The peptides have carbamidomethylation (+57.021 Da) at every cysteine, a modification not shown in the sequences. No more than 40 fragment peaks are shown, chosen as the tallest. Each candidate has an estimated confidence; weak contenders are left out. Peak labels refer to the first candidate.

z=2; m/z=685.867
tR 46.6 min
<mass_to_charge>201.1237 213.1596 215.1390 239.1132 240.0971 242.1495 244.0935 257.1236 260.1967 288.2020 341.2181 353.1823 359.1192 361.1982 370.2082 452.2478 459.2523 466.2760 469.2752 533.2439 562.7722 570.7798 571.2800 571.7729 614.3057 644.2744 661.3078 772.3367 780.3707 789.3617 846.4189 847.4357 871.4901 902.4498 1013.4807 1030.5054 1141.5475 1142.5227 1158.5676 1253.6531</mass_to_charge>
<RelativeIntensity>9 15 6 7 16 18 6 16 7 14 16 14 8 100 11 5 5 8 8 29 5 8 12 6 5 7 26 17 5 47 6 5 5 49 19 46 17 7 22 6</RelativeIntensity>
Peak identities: 361.1982 y2, 533.2439 y4, 661.3078 y5, 789.3617 y6, 902.4498 y7, 1030.5054 y8, 1158.5676 y9, 213.1596 b2, 341.2181 b3, 469.2752 b4, 644.2744 y5-NH3, 772.3367 y6-NH3, 1013.4807 y8-NH3, 1141.5475 y9-NH3, 570.7798 y9-H2O++, 571.2800 y9-NH3++, 1253.6531 y10-H2O, 452.2478 b4-NH3, 242.1495 internal LQ, 257.1236 internal QQ, 370.2082 internal LQQ
Candidates, best first:
1. VLQQLQQGDWR (99%)
Modified residues: none; Calculated mass: 1369.7102 Da; Share of listed intensity explained: 77%; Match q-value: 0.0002; Protein: BMP-2-inducible protein kinase (BMP2K, Q9NSY1); Residues: 437-447; Species: Homo sapiens; Order taken from the database: V1-L2, G8-D9, W10-R11

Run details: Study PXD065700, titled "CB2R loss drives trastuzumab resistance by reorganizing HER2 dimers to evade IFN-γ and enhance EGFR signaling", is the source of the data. The material is from Homo sapiens. Recorded for this sample: strain: HEK293T; material: cells; genotype: wild type. Protein cleavage by trypsin. Run on Q Exactive, fragmented with HCD.